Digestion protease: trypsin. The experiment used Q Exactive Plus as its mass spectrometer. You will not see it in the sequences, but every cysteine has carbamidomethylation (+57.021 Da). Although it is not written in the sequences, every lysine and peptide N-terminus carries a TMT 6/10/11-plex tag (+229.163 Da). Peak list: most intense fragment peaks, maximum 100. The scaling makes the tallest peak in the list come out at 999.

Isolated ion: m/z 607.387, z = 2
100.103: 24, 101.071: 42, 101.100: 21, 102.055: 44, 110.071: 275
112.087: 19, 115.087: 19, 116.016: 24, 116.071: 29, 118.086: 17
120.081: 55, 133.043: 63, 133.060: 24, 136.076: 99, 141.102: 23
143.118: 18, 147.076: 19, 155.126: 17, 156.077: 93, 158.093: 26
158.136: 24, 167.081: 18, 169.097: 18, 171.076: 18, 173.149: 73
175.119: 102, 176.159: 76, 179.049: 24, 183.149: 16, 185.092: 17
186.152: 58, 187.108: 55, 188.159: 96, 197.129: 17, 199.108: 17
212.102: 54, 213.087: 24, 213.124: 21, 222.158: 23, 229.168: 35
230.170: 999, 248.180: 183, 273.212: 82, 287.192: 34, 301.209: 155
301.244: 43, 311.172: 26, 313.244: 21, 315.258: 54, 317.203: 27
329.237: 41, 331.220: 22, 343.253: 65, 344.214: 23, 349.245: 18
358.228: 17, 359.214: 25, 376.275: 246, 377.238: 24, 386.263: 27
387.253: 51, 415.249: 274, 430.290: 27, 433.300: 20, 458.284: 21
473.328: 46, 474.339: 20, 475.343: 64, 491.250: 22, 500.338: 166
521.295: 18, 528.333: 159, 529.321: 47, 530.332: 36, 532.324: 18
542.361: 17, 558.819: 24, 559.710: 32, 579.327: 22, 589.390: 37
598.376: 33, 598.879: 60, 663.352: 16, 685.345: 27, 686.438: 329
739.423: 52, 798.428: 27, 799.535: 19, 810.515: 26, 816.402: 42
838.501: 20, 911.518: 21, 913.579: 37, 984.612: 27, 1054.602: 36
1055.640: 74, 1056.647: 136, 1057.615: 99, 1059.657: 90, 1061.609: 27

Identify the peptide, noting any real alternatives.
ANLPNVK
Confidence: 98%
Could also be: none close

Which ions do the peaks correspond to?
whole tag (230.170), a1 (273.212), b1 (301.209), int(PNV) (311.172), y1 (376.275), a2 (387.253), b2 (415.249), y2 (475.343), a3 (500.338), b3 (528.333), y3 (589.390), precursor-H2O++ (598.376), precursor-NH3++ (598.879), y4 (686.438), b5 (739.423), y5 (799.535), b6 (838.501), y6 (913.579)